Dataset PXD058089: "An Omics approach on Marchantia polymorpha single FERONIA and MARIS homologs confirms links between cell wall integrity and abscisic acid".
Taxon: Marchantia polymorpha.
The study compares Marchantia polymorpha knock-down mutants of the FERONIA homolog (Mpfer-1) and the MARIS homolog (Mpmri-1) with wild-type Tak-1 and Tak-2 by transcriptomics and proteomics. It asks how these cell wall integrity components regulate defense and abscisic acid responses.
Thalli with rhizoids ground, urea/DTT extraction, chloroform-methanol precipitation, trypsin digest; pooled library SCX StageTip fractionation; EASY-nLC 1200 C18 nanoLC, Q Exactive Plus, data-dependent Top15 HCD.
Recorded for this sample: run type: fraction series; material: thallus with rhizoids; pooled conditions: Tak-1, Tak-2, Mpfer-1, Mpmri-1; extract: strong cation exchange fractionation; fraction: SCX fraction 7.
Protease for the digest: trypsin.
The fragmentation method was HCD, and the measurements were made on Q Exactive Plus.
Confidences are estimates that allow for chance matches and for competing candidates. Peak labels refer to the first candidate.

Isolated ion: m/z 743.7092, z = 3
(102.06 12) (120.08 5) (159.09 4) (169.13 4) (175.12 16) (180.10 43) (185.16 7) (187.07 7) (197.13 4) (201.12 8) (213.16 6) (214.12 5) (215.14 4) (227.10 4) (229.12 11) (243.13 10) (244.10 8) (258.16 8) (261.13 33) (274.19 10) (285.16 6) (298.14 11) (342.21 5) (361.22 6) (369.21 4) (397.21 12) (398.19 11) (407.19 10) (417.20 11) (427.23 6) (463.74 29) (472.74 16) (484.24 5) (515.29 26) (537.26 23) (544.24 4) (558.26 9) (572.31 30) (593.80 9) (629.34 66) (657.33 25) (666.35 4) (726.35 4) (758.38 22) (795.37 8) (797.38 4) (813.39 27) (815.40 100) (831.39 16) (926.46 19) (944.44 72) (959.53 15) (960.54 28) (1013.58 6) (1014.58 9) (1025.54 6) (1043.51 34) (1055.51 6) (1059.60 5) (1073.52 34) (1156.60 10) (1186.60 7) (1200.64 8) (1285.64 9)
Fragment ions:
175.12 → y1
274.19 → y2
361.22 → y3
515.29 → y5
572.31 → y6
629.34 → y7
758.38 → y8
815.40 → y9
944.44 → y10
1043.51 → y11
1156.60 → y12
1285.64 → y13
261.13 → b2
558.26 → b5
657.33 → b6
831.39 → b8
1073.52 → b10
1186.60 → b11
797.38 → y9-H2O
197.13 → b2-CH4SO
726.35 → b7-H2O
813.39 → b8-H2O
926.46 → b9-H2O
1055.51 → b10-H2O
185.16 → int(IV-CO)
187.07 → int(EG)
201.12 → int(SI)
213.16 → int(IV)
215.14 → int(IE-CO)
227.10 → int(PE)
229.12 → int(VE)
243.13 → int(IE)
298.14 → int(PEA)
397.21 → int(PEAV)
417.20 → int(SSIE)
484.24 → int(PEAVS)
102.06 → imm. E
What it could be:
  IM(+15.99)PEAVSSIEIVEGEGGPGSVR [99%]
Modifications: oxidation on M2 | Share of listed intensity explained: 71% | Bonds covered: 16 of 21 | Protein's organism: Marchantia polymorpha | Precursor neutral mass: 2228.106 Da